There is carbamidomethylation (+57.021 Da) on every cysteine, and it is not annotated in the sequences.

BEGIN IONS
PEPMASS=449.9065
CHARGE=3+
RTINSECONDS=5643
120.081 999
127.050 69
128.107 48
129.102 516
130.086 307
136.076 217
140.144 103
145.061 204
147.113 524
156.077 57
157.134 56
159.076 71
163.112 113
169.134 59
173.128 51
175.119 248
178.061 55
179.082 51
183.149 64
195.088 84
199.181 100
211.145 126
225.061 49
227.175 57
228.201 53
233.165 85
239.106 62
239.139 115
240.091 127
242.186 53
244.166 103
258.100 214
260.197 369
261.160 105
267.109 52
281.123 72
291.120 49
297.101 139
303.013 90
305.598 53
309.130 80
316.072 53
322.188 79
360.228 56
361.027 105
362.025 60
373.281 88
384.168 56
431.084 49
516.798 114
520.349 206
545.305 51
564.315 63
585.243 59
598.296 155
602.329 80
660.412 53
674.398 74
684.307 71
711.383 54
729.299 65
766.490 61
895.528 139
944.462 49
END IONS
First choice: GSNGHEFVFLLK
Est. probability: 99%
Also possible: none found
PTMs: none; Theoretical neutral mass: 1346.6983 Da; Precursor mass error: -0.5 ppm; Explained intensity: 57%; Bonds covered: 10 of 11; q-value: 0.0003; From protein: Serine/threonine-protein kinase mTOR (MTOR, P42345); Position in protein: 2176-2187; Protein's organism: Homo sapiens; Neutral mass: 1346.698 Da
Assignments: y1 +K = 147.113; y2 +L = 260.197; y3 +L = 373.281; y4 +F = 520.349; y6 +FV = 766.490; y7 +E = 895.528; y8^2 +H = 516.798; y9^2 +G = 545.305; y10^2 +N = 602.329; b2 +GS = 145.061; b7 = 729.299; y1-H2O = 129.102; y1-NH3 = 130.086; y2-H2O = 242.186; b2-H2O = 127.050; internal-GH = 195.088; internal-LL-CO = 199.181; internal-LL = 227.175; internal-FL-CO = 233.165; internal-FL = 261.160; internal-HE = 267.109; internal-NGH = 309.130; internal-VFL = 360.228; imm. F = 120.081

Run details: The biological material was derived from Homo sapiens. The sample: strain: MOLM-14; material: cells; genotype: NRAS G12C; extract: multiplexed kinase inhibitor bead enrichment. Digestion: trypsin. The measurements used Q Exactive HF as the mass spectrometer and HCD for fragmentation.